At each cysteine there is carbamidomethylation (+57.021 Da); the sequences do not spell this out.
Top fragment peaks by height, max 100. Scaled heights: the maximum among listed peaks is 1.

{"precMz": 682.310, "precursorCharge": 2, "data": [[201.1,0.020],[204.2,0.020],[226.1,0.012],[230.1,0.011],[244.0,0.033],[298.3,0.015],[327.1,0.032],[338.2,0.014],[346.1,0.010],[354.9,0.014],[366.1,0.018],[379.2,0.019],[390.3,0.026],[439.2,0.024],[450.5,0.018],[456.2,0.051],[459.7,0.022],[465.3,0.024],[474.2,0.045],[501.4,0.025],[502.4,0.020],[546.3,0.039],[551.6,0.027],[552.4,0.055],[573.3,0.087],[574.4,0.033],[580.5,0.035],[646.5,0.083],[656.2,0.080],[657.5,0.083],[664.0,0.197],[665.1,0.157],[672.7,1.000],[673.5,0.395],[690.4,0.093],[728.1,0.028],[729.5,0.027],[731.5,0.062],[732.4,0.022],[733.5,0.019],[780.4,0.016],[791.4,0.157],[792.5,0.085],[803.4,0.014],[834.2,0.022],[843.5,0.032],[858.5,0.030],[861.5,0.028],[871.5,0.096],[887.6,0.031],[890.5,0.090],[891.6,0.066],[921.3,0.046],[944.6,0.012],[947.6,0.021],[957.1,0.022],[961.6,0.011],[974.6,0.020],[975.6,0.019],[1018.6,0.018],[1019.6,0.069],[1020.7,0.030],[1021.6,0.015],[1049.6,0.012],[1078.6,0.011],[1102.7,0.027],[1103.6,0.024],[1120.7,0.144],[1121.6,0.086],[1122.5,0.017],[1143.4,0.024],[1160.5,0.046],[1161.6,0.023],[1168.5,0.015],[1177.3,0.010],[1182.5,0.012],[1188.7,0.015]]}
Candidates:
- NETEVTGNEWGK (almost certain)
Calculated monoisotopic mass: 1362.6052 Da | Share of listed intensity explained: 32% | Bond coverage: 8 of 11 | Observed mass: 1362.605 Da | Order taken from the database: N1-E2, N8-E9, G11-K12
Peak annotations: {"204.2": "y2", "327.1": "b3-H2O", "390.3": "y3", "456.2": "b4-H2O", "474.2": "b4", "573.3": "b5", "574.4": "b5 iso1", "646.5": "a6", "657.5": "b6-NH3", "690.4": "y6", "731.5": "b7", "732.4": "b7 iso1", "791.4": "y7", "792.5": "y7 iso1", "890.5": "y8", "1019.6": "y9", "1020.7": "y9 iso1", "1102.7": "y10-H2O", "1120.7": "y10", "1121.6": "y10 iso1", "1143.4": "b10-NH3", "1160.5": "b10", "1161.6": "b10 iso1"}

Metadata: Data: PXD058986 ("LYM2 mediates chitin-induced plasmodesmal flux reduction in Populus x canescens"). Source species: Populus tremula x Populus alba. Sample details: strain: INRA 717-1B4; material: leaf; extract: chitin bead affinity pull-down, SDS-PAGE gel slice in-gel tryptic digest. The digesting enzyme was trypsin. Run on LTQ Orbitrap Velos. Fragment m/z values are accurate only to about 0.5.